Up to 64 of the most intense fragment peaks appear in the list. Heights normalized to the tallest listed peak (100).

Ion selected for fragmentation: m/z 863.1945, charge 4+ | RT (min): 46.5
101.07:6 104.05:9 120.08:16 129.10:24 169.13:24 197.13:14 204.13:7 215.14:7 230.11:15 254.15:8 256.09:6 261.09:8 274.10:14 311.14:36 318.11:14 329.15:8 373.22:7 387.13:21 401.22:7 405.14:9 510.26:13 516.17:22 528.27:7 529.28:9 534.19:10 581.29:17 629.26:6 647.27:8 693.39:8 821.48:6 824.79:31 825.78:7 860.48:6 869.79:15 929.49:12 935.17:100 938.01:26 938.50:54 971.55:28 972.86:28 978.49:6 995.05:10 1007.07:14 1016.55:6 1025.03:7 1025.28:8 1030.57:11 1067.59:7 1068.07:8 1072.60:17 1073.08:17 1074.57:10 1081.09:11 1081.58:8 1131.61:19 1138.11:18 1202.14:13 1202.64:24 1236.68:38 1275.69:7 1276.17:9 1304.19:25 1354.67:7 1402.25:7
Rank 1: ESGMELPVGFQMMAPHFREDLLLKTGFALGK (strong)
Modifications: none; Precursor error: +4.2 ppm; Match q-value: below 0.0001
Peak labels: 204.13: y2 +GK, 693.39: y7, 821.48: y8 +K, 971.55: y17^2, 1007.07: y18^2 +A, 1072.60: y19^2 +M, 1138.11: y20^2 +M, 1202.14: y21^2 +Q, 1275.69: y22^2 +F, 1304.19: y23^2 +G, 869.79: y23^3, 1402.25: y25^2 +PV, 935.17: y25^3, 972.86: y26^3 +L, 274.10: b3 +ESG, 405.14: b4 +M, 534.19: b5 +E, 647.27: b6 +L, 129.10: y1-H2O, 256.09: b3-H2O, 387.13: b4-H2O, 516.17: b5-H2O, 629.26: b6-H2O, 169.13: PV-CO internal, 197.13: PV internal, 254.15: PVG internal, 261.09: ME internal, 318.11: GME internal, 401.22: PVGF internal, 529.28: PVGFQ internal, 101.07: imm Q, 104.05: imm M, 120.08: imm F, 1202.64: y21^2 13C

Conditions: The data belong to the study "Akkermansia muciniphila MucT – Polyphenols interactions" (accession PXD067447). Sample source (organism): Akkermansia muciniphila ATCC BAA-835. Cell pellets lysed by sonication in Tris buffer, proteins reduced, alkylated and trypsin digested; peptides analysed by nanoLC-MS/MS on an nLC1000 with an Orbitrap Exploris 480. Conditions of this sample: strain: MucT (ATCC BAA-835); material: cells; medium: basal medium; treatment: vehicle control; time: 12 h. The protease here was trypsin. MS2 spectra: HCD, acquired on Orbitrap Exploris 480.